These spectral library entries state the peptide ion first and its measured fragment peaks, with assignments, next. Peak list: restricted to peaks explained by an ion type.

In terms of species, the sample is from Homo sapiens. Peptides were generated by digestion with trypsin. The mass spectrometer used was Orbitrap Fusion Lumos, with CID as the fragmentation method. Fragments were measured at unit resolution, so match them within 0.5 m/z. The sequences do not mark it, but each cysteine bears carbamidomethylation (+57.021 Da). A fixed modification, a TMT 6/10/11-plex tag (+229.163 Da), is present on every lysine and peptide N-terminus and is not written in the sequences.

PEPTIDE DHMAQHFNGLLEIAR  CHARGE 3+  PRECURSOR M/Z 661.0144
345.18	140	b1
359.27	74	y3
406.74	174	b5++
461.29	542	b10+++
475.31	741	b6++
482.31	133	b2
488.33	105	y4
548.81	399	b7++
585.36	429	a3 or y10++
601.35	216	y5
605.90	389	b8++
613.33	187	b3
625.48	49	b9-H2O++
634.34	241	b9++
649.24	161	y11++
655.18	238	precursor-H2O+++
684.42	298	b4
690.89	188	b10++
714.48	95	y6
738.53	70	b11-H2O++
747.50	143	b11++
771.50	320	y7
812.28	999	b12++ or b5
818.98	219	y14++
868.46	152	b13++
885.56	845	y8
886.53	113	y8 M+1
903.91	104	b14++
949.47	56	b6
1015.59	72	y9-NH3
1032.64	661	y9
1033.65	105	y9 M+1
1169.61	96	y10
Posterior probability: 99%

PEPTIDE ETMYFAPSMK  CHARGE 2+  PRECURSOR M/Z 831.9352
376.30	514	y1
460.26	191	b2
591.31	236	b3
691.46	999	y4
754.46	499	b4
762.46	461	y5
901.49	350	b5
909.57	324	y6
972.53	538	b6
1072.60	224	y7
Posterior probability: 99%

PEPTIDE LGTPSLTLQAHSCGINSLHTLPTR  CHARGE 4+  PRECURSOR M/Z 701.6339
362.81	248	y6++
373.20	338	y3
486.32	323	y4
501.38	196	b3
519.81	130	y9++
587.36	999	y5
588.39	238	y5 M+1
667.35	170	b5-H2O
675.08	291	b11++
684.77	151	y12++
685.42	327	b5
686.37	189	b5 M+1
724.50	827	y6
725.45	157	y6 M+1
728.50	465	y13++
739.93	439	b19+++
773.53	338	b20+++
797.09	932	y14++
798.48	482	b6 or b13++
827.00	245	b14++
832.63	602	y15++
881.57	279	b7-H2O
883.63	504	b15++
896.62	346	y16++
899.59	448	b7
940.73	290	b16++
953.16	170	y17++
975.25	390	b17-H2O++
984.18	496	b17++
1012.62	204	b8
1031.74	718	b18-H2O++
1040.72	416	b18++
1211.74	234	b10
Posterior probability: 99%

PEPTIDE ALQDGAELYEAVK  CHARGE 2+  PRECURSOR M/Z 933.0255
301.20	66	b1
376.31	243	y1
414.34	96	b2
475.36	134	y2
542.34	132	b3
546.42	238	y3
657.42	946	b4
675.43	139	y4
714.48	77	b5
757.45	51	a6
785.58	97	b6
838.60	183	y5
914.61	259	b7
924.23	166	precursor-H2O++
951.68	186	y6
1010.64	32	b8-NH3
1027.65	249	b8
1080.71	123	y7
1151.72	55	y8
1162.67	30	a9
1190.66	166	b9
1208.74	999	y9
1209.70	90	y9 M+1
1305.76	26	y10-H2O
1319.73	264	b10
1320.72	29	b10 M+1
1323.74	218	y10
1390.76	158	b11
1391.72	29	b11 M+1
1434.77	74	y11-NH3
1451.82	153	y11
1489.75	282	b12
1564.85	132	y12
Posterior probability: 99%

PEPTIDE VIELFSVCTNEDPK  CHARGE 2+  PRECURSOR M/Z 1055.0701
329.23	25	b1
376.29	47	y1
442.33	36	b2
473.37	999	y2
474.33	302	y2 M+1
543.45	24	a3
571.43	127	b3
572.44	50	b3 M+1
588.40	32	y3
656.55	29	a4
684.50	162	b4
685.56	62	b4 M+1
803.57	24	a5
831.57	155	b5 or y5
900.53	31	b6-H2O
901.56	35	b6-NH3
918.65	66	b6
932.57	45	y6
999.65	152	b7-H2O
1017.66	59	b7
1092.57	104	y7
1177.74	45	b8
1191.66	36	y8
1425.70	57	y10
1618.79	28	b12-H2O
1619.82	76	b12-NH3
1620.80	70	b12-NH3 M+1
1636.94	510	b12
Posterior probability: 99%